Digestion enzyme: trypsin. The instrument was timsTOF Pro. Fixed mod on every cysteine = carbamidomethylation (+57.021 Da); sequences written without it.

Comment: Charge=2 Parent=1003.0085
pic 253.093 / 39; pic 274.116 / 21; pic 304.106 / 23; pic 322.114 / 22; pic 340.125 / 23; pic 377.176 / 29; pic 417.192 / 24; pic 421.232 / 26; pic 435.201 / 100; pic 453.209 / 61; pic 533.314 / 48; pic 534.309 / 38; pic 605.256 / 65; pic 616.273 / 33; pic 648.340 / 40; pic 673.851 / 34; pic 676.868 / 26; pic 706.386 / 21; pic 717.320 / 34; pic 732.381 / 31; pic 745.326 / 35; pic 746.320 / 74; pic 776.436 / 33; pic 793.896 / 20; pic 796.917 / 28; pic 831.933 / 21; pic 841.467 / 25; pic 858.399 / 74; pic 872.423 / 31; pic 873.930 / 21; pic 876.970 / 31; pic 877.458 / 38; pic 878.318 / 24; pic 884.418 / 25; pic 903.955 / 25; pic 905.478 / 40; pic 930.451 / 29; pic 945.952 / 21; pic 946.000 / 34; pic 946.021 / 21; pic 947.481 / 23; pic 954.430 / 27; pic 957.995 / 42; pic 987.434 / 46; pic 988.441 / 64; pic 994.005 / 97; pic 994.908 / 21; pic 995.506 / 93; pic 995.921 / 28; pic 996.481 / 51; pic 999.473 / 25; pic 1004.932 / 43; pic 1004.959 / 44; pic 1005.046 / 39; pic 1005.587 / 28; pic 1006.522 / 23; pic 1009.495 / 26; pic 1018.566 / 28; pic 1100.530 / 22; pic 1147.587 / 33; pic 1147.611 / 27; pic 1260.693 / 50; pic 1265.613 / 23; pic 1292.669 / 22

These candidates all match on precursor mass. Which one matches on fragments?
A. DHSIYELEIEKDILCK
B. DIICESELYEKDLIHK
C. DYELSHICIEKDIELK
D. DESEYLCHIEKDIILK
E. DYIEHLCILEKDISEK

The answer is A. Series b and y, matched ions: 16 for A, 0 for B, 4 for C, 0 for D and 0 for E.

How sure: almost certain, 99%
Ion assignments: b4-H2O 435.201; precursor-H2O²⁺ 994.005; b7 858.399; b4 453.209; y10 1260.693; y4 533.314; b8 987.434; y5 648.340; y7 905.478; b2 253.093; b6 745.326; a6 717.320; b5 616.273; y6 776.436; y14²⁺ 876.970; y8 1018.566; y9 1147.611; b3 340.125; b3-H2O 322.114; b9 1100.530